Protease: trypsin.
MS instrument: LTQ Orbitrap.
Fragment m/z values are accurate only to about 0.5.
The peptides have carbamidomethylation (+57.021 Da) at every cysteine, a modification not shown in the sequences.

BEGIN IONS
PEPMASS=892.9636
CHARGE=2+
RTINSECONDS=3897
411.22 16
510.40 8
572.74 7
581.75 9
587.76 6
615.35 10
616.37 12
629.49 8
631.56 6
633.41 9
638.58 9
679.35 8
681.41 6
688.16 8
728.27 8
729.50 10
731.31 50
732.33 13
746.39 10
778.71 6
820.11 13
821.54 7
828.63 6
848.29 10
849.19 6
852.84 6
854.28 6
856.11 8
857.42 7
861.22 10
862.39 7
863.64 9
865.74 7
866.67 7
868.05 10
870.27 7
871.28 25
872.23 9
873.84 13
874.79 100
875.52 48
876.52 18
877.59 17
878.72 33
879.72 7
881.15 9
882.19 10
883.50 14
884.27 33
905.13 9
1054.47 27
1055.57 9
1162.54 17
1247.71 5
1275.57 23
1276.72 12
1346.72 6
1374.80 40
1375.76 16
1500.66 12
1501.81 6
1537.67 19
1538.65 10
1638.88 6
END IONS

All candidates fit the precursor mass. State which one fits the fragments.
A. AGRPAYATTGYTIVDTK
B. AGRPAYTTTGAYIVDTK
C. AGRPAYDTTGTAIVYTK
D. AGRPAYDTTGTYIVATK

Choice C (AGRPAYDTTGTAIVYTK). Ion matches (b and y): 7 for A, 8 for B, 18 for C and 10 for D.

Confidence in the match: near certain
Peak identities:
- 411.22: y3 +YTK
- 510.40: y4 +V
- 1054.47: y10
- 1500.66: y14
- 857.42: y16(2+) +GR
- 616.37: b6
- 731.31: b7 +D
- 1162.54: b12
- 581.75: b12(2+)
- 1275.57: b13 +I
- 638.58: b13(2+)
- 1374.80: b14 +V
- 1537.67: b15 +Y
- 1247.71: a13
- 1346.72: a14
- 820.11: b16(2+) or y15-H2O(2+)
- 884.27: parent-H2O(2+)
- 732.33: b7 isotope
- 1055.57: y10 isotope
- 1276.72: b13 isotope
- 1375.76: b14 isotope
- 1501.81: y14 isotope
- 1538.65: b15 isotope